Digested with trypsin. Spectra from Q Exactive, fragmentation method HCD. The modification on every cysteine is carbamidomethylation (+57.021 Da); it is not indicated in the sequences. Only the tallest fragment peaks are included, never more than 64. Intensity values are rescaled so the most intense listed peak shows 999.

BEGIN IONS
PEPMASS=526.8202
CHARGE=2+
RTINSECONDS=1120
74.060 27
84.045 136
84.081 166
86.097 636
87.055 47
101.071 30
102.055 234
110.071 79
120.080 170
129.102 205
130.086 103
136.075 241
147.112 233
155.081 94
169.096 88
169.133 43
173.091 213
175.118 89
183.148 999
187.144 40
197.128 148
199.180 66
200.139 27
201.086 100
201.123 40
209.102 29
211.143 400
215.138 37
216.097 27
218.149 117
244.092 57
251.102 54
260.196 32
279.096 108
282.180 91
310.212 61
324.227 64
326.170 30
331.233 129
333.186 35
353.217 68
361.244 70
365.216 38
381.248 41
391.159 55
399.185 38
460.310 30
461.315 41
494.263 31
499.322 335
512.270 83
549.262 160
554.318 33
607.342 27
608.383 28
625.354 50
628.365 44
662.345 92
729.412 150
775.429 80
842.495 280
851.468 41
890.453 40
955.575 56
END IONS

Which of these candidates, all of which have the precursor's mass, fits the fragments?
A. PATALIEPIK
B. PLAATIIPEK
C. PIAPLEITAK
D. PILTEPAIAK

PILTEPAIAK (D). In terms of matched b and y ions, the counts are 4 for A, 6 for B, 6 for C and 11 for D.

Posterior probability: 0.99
Identified fragments: 183.148 a2, 86.097 imm. L/I, 211.143 b2, 499.322 y5, 842.495 y8, 102.055 imm. E, 147.112 y1, 129.102 y1-H2O, 84.081 imm. K-NH3, 729.412 y7, 197.128 int. LT-H2O, 84.045 imm. E-H2O, 331.233 y3, 218.149 y2, 130.086 y1-NH3, 282.180 int. PAI, 169.096 int. PA, 353.217 int. PAIA, 324.227 b3, 955.575 y9, 628.365 y6, 187.144 int. LT-CO, 201.123 y2-NH3, 399.185 int. TEPA, 215.138 int. LT, 554.318 b5, 74.060 imm. T, 200.139 y2-H2O